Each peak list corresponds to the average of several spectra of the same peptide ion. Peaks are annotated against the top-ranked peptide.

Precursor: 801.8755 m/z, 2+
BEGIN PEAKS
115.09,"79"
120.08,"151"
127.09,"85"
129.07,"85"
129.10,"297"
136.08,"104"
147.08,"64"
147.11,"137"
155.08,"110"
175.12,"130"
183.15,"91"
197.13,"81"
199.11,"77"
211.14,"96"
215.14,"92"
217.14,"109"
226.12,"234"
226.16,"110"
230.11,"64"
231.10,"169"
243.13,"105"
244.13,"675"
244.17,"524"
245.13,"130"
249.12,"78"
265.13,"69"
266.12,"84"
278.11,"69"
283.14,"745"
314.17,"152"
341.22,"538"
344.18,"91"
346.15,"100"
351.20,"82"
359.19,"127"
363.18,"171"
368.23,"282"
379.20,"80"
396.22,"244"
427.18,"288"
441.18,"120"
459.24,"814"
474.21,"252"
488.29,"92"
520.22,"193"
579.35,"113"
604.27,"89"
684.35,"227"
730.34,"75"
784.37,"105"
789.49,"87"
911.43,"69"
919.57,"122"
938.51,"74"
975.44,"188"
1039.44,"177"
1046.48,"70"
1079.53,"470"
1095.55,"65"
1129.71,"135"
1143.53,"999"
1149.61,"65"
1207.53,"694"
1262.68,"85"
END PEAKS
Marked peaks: 1143.53 y10-CH4SO | 283.14 b3 | 1207.53 y10 | 368.23 a4 | 396.22 b4 | 520.22 y8²⁺ | 975.44 y8-CH4SO | 1039.44 y8 | 175.12 y1 | 155.08 b2 | 604.27 y10²⁺ | 127.09 a2 | 379.20 b4-NH3 | 1046.48 y9-CH4SO | 265.13 b3-H2O
Peptide matches: {"GPQLPAPNM[Oxidation]LM[Oxidation]MDR": "very weak, 35%", "GPQLPAPNM[Oxidation]LMM[Oxidation]DR": "very weak, 30%", "GPQLPAPNMLM[Oxidation]M[Oxidation]DR": "very weak, 25%"}
The fragments leave the site open.
Protein match: 3-hydroxydecanoyl-[acyl-carrier-protein] dehydratase (fabA, P0A6Q3); Position in protein: 26-39

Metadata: The material is from Escherichia coli. Which fragmentation method? HCD.